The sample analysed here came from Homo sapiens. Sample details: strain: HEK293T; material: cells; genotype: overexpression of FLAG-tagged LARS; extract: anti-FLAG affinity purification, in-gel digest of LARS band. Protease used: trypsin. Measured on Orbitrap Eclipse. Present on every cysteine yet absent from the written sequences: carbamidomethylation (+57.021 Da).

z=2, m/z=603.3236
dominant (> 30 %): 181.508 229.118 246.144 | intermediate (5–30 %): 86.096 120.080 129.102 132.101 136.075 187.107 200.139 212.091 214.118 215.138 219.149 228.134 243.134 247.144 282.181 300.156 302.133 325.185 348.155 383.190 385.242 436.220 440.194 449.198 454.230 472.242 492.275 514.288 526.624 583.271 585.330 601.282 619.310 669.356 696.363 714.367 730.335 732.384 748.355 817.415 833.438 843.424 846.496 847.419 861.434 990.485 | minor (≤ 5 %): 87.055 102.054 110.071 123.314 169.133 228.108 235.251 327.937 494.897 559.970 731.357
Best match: IEGLTAEFVNL 99%
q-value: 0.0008
From protein: Acidic leucine-rich nuclear phosphoprotein 32 family member B (ANP32B, Q92688)
Protein positions: 34-44
Organism: Homo sapiens
Neutral mass: 1204.633 Da
Peak identities: [(132.10, "y1"), (246.14, "y2"), (492.28, "y4"), (243.13, "b2"), (300.16, "b3"), (514.29, "b5"), (585.33, "b6"), (714.37, "b7"), (861.43, "b8"), (228.13, "y2-H2O"), (229.12, "y2-NH3"), (696.36, "b7-H2O"), (843.42, "b8-H2O"), (215.14, "a2"), (833.44, "a8"), (214.12, "internal-VN"), (219.15, "internal-FV-CO"), (247.14, "internal-FV"), (302.13, "internal-TAE"), (348.16, "internal-AEF"), (86.10, "immonium L/I"), (87.06, "immonium N"), (102.05, "immonium E"), (120.08, "immonium F")]